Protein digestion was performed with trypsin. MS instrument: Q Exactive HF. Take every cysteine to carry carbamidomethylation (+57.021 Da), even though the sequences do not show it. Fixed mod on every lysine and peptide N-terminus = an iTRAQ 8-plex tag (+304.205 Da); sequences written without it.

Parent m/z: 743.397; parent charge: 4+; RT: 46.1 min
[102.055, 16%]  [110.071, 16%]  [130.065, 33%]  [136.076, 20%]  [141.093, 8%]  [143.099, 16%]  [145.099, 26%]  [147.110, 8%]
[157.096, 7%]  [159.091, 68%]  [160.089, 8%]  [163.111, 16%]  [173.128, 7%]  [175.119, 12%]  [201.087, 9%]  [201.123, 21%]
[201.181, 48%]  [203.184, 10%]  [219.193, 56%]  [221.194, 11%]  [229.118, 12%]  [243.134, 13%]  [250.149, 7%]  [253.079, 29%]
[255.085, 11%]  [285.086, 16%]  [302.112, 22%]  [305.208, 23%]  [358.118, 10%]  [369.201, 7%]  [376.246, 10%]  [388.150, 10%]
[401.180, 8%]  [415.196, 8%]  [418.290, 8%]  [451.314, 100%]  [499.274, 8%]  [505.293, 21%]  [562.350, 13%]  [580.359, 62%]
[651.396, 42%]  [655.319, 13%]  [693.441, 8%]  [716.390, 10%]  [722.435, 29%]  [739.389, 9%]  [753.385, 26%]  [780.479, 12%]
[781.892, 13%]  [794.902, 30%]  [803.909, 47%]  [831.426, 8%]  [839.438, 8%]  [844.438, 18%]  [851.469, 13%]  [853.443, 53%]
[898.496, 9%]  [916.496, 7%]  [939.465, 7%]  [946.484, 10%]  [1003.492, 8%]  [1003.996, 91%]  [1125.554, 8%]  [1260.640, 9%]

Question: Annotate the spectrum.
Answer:
* 451.314 = y(1)
* 580.359 = y(2)
* 651.396 = y(3)
* 722.435 = y(4)
* 851.469 = y(5)
* 655.319 = b(8)^2
* 753.385 = b(10)^2
* 803.909 = b(11)^2
* 853.443 = b(12)^2
* 946.484 = b(13)^2
* 1003.996 = b(14)^2
* 562.350 = y(2)-18
* 794.902 = b(11)-18^2
* 844.438 = b(12)-18^2
* 173.128 = int(VT-28)
* 201.087 = int(EA)
* 201.123 = int(VT)
* 229.118 = int(DL)
* 243.134 = int(LE)
* 302.112 = int(WD)
* 401.180 = int(VWD)
* 415.196 = int(WDL)
* 102.055 = imm E
* 159.091 = imm W

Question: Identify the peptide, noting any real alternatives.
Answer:
- NENTNFREPVTVWDLEAAEK	90%
Another precursor seems to contribute: AEPNLSVEDWSLEK (3+), giving b(2) 505.293, y(3) 693.441, b(4) 716.390, y(4) 780.479, b(6) 916.496